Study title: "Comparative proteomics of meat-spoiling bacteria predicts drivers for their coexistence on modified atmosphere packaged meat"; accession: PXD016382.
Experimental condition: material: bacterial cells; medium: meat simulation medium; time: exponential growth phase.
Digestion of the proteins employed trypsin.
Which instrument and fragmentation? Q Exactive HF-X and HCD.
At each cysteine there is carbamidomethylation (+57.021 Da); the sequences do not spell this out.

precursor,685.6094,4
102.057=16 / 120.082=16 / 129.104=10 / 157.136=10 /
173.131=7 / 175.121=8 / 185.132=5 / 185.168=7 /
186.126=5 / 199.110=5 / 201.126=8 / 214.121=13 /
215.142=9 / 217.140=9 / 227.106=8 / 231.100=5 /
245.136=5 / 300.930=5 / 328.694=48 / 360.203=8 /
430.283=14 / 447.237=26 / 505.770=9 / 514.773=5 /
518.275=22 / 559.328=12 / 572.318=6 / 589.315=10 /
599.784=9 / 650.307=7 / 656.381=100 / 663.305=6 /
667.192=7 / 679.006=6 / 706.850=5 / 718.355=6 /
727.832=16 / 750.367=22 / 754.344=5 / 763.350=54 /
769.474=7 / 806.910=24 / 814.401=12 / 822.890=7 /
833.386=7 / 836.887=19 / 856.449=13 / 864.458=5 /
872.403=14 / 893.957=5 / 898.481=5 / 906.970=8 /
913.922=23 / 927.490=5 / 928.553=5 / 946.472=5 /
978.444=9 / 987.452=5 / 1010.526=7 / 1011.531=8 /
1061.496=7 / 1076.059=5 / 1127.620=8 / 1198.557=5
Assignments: 175.121 -> y(1) +R, 360.203 -> y(3) +AN, 447.237 -> y(4) +S, 518.275 -> y(5) +A, 589.315 -> y(6) +A, 718.355 -> y(7) +E, 833.386 -> y(8) +D, 946.472 -> y(9) +I, 1061.496 -> y(10) +D, 1198.557 -> y(11) +H, 599.784 -> y(11)²⁺, 650.307 -> y(12)²⁺ +T, 706.850 -> y(13)²⁺ +I, 750.367 -> y(14)²⁺ +S, 806.910 -> y(15)²⁺ +I, 856.449 -> y(16)²⁺ +V, 906.970 -> y(17)²⁺ +T, 185.132 -> b(2) +AI, 814.401 -> b(7), 927.490 -> b(8) +L, 514.773 -> b(9)²⁺ +T, 1011.531 -> b(18)²⁺, 1076.059 -> b(19)²⁺ +E, 1010.526 -> b(9)-H2O, 505.770 -> b(9)-H2O²⁺, 157.136 -> a(2), 102.057 -> E immonium
ID: AIKEEENLTVISITHDIDEAASANR
Probability correct: 99%
Molecular formula: C115H191N33O44; Theoretical neutral mass: 2738.3723 Da; Source protein: Energy-coupling factor ABC transporter ATP-binding protein (RAK27_12350, A0AAW9K4F4); Protein positions: 185-209